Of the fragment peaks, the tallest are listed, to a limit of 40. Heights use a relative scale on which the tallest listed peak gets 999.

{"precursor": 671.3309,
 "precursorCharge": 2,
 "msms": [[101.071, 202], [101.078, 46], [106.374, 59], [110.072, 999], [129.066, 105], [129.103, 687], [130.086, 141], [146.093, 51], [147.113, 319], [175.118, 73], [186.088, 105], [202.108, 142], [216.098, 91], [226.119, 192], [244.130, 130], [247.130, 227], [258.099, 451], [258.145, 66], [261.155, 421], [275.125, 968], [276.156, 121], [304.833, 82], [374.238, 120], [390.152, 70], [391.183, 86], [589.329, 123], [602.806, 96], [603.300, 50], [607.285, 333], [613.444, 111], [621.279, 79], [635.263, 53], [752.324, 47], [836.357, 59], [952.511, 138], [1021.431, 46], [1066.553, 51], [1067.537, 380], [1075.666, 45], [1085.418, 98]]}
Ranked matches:
- HHN[+0.9840]TYVTNLNK (very strong, 99%)
Formula: C58H88N18O19
Precursor error: -0.0 ppm
Bond coverage: 7 of 10
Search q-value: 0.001
Source protein: Superoxide dismutase [Mn] (sodA, P54375)
Position in protein: 31-41
Protein's organism: Bacillus subtilis
Measured neutral mass: 1340.647 Da
Matched peaks:
110.072,immonium H
275.125,b2
129.103,y1-H2O
261.155,y2
1067.537,y9
147.113,y1
247.130,a2
130.086,y1-NH3
952.511,y8
244.130,y2-NH3
589.329,y5
374.238,y3
602.806,y10^2
216.098,internal TN
390.152,b3

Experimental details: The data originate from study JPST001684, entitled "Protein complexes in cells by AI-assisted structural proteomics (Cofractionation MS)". Derived from Bacillus subtilis subsp. subtilis str. 168. Conditions of this sample: strain: 168. The digest was prepared with trypsin. Measurements were performed with Q Exactive as the instrument.